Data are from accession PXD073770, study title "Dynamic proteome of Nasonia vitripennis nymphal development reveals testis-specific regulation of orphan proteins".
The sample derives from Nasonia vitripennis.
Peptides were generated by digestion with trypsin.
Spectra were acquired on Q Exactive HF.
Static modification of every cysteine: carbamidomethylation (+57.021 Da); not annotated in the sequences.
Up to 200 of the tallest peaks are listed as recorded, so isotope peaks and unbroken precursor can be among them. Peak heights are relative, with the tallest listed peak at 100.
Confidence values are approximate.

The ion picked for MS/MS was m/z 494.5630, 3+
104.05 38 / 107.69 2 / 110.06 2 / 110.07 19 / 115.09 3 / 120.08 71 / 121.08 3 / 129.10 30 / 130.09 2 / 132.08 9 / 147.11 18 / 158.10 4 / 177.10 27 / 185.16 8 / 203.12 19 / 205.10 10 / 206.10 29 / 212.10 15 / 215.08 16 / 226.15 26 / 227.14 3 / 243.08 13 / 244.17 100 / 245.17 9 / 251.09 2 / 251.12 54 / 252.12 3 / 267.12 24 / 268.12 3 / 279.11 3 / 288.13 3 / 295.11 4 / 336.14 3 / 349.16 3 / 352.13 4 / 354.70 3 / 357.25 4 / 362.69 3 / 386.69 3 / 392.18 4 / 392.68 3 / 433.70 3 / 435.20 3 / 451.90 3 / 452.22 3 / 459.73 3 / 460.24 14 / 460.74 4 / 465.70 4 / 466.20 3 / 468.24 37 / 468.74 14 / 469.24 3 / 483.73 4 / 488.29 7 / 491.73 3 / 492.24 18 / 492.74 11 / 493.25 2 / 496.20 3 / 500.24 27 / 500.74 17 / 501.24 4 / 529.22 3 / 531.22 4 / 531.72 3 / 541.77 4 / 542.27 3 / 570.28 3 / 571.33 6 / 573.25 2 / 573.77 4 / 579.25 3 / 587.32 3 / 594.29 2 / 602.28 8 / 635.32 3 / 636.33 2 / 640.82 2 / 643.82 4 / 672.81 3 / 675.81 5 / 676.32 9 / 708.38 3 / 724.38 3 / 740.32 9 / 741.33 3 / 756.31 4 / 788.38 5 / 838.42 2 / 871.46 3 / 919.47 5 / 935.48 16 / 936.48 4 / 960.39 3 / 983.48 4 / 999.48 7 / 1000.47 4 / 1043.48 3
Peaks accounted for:
147.11 → y1+ +K
244.17 → y2+ +P
357.25 → y3+ +L
788.38 → y6+ +HM(+15.99)M(+15.99)
999.48 → y8+ +PN
500.24 → y8++
573.77 → y9++ +F
602.28 → y10++ +G
675.81 → y11++ +F
279.11 → b2+ +MF
336.14 → b3+ +G
129.10 → y1-H2O+
130.09 → y1-NH3+
226.15 → y2-H2O+
227.14 → y2-NH3+
587.32 → y5-CH4SO+
724.38 → y6-CH4SO+
838.42 → y7-CH4SO+
468.24 → y8-CH4SO++
491.73 → y8-NH3++
541.77 → y9-CH4SO++
643.82 → y11-CH4SO++
960.39 → b8-H2O+
251.12 → a2+
177.10 → internal FG-CO
205.10 → internal FG
212.10 → internal PN
349.16 → internal PNH
496.20 → internal PNHM(+15.99)
756.31 → internal PNHM(+15.99)M(+15.99)L
104.05 → imm M
110.07 → imm H
120.08 → imm F
121.08 → imm F iso1
245.17 → y2+ iso1
252.12 → a2+ iso1
468.74 → y8-CH4SO++ iso1
500.74 → y8++ iso1
501.24 → y8++ iso2
542.27 → y9-CH4SO++ iso1
Candidates, best first: {"MFGFPNHM(+15.99)M(+15.99)LPK": "70%", "M(+15.99)FGFPNHM(+15.99)MLPK": "15%", "MFGFPNH(+15.99)M(+15.99)MLPK": "10%"}
The fragments leave the site open.